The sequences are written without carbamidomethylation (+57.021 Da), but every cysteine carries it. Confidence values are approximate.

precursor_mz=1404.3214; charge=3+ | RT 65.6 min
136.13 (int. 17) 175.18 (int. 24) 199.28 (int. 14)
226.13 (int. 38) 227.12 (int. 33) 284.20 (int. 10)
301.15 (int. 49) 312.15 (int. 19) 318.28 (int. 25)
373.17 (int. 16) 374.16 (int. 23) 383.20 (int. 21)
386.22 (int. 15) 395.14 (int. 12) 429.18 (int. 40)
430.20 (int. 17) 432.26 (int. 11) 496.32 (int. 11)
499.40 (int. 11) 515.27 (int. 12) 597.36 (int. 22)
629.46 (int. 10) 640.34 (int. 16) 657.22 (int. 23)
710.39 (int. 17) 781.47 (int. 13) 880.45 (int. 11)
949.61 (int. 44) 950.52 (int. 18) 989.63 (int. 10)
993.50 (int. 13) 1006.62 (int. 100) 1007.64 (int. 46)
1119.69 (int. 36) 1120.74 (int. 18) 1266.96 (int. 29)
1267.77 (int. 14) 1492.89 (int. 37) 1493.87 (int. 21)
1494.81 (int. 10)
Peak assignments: 136.13 is immonium Y, 175.18 is y1, 301.15 is b2, 312.15 is y2, 383.20 is y3, 429.18 is b3, 496.32 is y4, 597.36 is y5, 710.39 is y6, 781.47 is y7, 880.45 is b7, 949.61 is y9, 950.52 is y9+i, 989.63 is y10-NH3, 993.50 is b8, 1006.62 is y10, 1007.64 is y10+i, 1119.69 is y11, 1120.74 is y11+i, 1492.89 is y14, 1493.87 is y14+i
Call: YHQFSGCINCGLCYAACPQFGLNPEFIGPAAITLAHR - fairly high
Modified residues: only the fixed ones
Calculated monoisotopic mass: 4209.9434 Da
Taxon: Escherichia coli

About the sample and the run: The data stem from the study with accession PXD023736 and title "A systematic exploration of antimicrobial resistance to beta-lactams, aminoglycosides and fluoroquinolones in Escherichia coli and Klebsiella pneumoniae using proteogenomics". The sample derives from Escherichia coli. Sample details: material: cell pellet; medium: Mueller-Hinton II broth; time: overnight culture. Protease used: trypsin. Recorded with HCD fragmentation (instrument: Orbitrap Fusion Lumos). Low-resolution MS/MS; allow 0.5 m/z on fragment masses.